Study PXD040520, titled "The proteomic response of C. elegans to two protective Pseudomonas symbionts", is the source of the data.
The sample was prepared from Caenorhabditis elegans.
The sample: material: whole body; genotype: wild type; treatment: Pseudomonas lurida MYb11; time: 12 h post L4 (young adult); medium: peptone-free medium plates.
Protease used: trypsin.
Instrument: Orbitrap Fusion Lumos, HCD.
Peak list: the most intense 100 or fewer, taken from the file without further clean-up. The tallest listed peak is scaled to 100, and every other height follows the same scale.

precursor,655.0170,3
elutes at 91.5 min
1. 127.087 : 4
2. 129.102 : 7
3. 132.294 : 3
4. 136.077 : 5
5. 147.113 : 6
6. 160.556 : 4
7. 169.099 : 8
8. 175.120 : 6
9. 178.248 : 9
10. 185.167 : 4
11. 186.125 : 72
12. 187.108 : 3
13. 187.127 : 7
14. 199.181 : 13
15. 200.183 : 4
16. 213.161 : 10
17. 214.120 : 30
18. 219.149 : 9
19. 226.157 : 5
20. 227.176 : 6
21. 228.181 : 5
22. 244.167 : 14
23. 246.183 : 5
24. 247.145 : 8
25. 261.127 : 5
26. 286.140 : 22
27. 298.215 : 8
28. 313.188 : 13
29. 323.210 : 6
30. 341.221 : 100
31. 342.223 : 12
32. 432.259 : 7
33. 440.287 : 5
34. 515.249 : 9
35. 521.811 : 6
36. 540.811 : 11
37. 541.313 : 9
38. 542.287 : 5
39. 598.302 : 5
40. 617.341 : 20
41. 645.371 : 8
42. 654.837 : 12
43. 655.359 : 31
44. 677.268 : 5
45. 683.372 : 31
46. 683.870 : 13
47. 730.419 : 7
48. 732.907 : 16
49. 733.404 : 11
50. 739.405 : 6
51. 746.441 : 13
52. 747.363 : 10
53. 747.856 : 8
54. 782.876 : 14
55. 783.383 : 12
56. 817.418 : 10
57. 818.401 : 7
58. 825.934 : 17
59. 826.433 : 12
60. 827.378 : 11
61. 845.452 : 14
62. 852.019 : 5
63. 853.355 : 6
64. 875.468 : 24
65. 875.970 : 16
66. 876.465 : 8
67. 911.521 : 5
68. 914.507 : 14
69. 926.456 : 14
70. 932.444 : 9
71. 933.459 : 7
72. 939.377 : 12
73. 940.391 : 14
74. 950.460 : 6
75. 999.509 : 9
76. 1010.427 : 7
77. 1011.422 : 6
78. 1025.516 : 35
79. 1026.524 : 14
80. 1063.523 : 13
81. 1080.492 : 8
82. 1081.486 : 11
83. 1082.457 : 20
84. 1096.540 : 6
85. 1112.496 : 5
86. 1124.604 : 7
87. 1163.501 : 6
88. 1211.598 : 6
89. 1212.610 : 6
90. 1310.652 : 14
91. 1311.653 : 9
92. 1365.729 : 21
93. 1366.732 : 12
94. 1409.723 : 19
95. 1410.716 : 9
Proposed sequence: NVVADVPEKDEEVVVPPK [high]
Modified residues: none | Theoretical neutral mass: 1962.0310 Da | Explained intensity: 44% | Cleavages seen: 8 of 17 | From protein: Ribosomal L1 domain-containing protein (CELE_F53F4.11, Q20720) | Protein positions: 13-30 | Organism: Caenorhabditis elegans | Observed mass: 1962.029 Da
Labelled peaks:
  147.113 y1
  244.167 y2
  341.221 y3
  440.287 y4
  1365.729 y12
  683.372 y12(2+)
  732.907 y13(2+)
  825.934 y15(2+)
  875.468 y16(2+)
  214.120 b2
  313.188 b3
  129.102 y1-H2O
  226.157 y2-H2O
  323.210 y3-H2O
  817.418 y15-NH3(2+)
  186.125 a2
  286.140 int(VAD)
  298.215 int(VVV)
  187.127 a2+i
  342.223 y3+i
  683.870 y12(2+)+i
  733.404 y13(2+)+i
  826.433 y15(2+)+i
  875.970 y16(2+)+i
  876.465 y16(2+)+2i
  1366.732 y12+i